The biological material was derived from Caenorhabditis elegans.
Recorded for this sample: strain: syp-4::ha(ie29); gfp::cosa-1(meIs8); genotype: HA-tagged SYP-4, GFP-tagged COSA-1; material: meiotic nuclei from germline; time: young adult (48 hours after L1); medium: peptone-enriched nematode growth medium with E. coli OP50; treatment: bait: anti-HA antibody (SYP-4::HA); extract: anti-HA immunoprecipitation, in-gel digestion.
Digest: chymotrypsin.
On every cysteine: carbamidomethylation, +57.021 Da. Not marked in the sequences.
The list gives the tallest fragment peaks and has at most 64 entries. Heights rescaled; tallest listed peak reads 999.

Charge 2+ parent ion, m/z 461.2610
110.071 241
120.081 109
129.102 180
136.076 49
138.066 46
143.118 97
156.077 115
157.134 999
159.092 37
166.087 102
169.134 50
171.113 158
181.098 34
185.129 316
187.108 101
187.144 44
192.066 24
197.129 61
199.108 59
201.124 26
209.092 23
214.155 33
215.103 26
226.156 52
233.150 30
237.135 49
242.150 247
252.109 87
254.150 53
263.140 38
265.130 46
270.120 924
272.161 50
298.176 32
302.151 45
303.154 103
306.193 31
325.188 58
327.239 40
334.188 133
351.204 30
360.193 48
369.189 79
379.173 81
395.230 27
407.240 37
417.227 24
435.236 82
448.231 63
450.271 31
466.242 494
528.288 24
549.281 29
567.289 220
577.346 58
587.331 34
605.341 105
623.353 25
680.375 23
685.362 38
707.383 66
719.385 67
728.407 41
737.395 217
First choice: ALGLTPVHN, probability 99%
Chemical formula: C41H68N12O12
Mass error: -0.6 ppm
Explained intensity: 72%
Cleavages seen: 6 of 8
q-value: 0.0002
Observed mass: 920.507 Da
Peptide ends: one end was not made by the enzyme
Peaks accounted for: 110.071 is imm. H | 143.118 is int. LG-CO | 157.134 is a2 | 169.134 is int. PV-CO | 171.113 is int. LG | 181.098 is int. TP-H2O | 185.129 is b2 | 197.129 is int. PV | 199.108 is int. TP | 214.155 is a3 | 237.135 is int. VH | 242.150 is b3 | 252.109 is y2-H2O | 254.150 is int. GLT-H2O | 270.120 is y2 | 272.161 is int. GLT | 298.176 is int. TPV | 334.188 is int. PVH | 360.193 is y7-H2O 2+ | 369.189 is y3 | 417.227 is y8-NH3 2+ | 435.236 is int. TPVH | 448.231 is y4-H2O | 466.242 is y4 | 549.281 is y5-H2O | 567.289 is y5 | 680.375 is y6 | 719.385 is y7-H2O | 737.395 is y7